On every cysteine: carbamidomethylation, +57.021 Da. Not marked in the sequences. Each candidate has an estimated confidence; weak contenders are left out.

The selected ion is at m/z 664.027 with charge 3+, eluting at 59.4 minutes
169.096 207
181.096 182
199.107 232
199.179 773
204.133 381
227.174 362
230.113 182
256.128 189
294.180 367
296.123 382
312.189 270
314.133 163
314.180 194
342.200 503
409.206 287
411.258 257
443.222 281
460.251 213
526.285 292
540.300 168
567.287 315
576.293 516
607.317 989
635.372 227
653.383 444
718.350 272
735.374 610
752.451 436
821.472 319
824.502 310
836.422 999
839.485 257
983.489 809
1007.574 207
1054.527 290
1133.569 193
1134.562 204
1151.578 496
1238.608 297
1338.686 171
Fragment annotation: y2 +GK at 204.13, y4 +QQ at 460.25, y5 +F at 607.32, y6 +Q at 735.37, y7 +T at 836.42, y8 +F at 983.49, y9 +A at 1054.53, y10 +P at 1151.58, y10++ at 576.29, y11 +S at 1238.61, b2 +LL at 227.17, b3 +D at 342.20, b5 +PT at 540.30, b6 +I at 653.38, b7 +V at 752.45, b8 +S at 839.49, b10 +PA at 1007.57, y3-H2O at 314.18, y4-NH3 at 443.22, y6-NH3 at 718.35, y10-H2O at 1133.57, y10-NH3 at 1134.56, y10-H2O++ at 567.29, b6-H2O at 635.37, b8-H2O at 821.47, a2 at 199.18, int PA at 169.10, int PT-H2O at 181.10, int PT at 199.11, int TQ at 230.11, int SPA at 256.13, int PTI-H2O at 294.18, int DPT-H2O at 296.12, int PTI at 312.19, int DPT at 314.13, int PTIV at 411.26
Likeliest peptide: LLDPTIVSPAFTQFQQGK
Match probability: 0.99
Modifications: none
Chemical formula: C92H144N22O27
Bond coverage: 13 of 17
Source protein: UPF0182 protein MSMEG_1959/MSMEI_1915 (MSMEG_1959, A0QTT7)
Position in protein: 371-388
Taxon: Mycolicibacterium smegmatis
Measured neutral mass: 1989.059 Da
Residues the ladder does not order: P4-T5, G17-K18

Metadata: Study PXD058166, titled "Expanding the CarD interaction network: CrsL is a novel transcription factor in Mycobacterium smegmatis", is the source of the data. The biological source of the sample is Mycolicibacterium smegmatis. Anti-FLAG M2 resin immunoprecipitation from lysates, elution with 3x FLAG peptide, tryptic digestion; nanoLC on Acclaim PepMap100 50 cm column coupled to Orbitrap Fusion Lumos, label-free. Experimental condition: material: cells; genotype: ApeB-FLAG; treatment: anhydrotetracycline induction; dose: 10 ng/mL anhydrotetracycline; time: stationary phase (24 h); medium: Middlebrook 7H9 with 0.2% glycerol and 0.05% Tween 80; extract: anti-FLAG immunoprecipitation eluate. The proteins had been digested by trypsin. Setup: Orbitrap Fusion Lumos, HCD.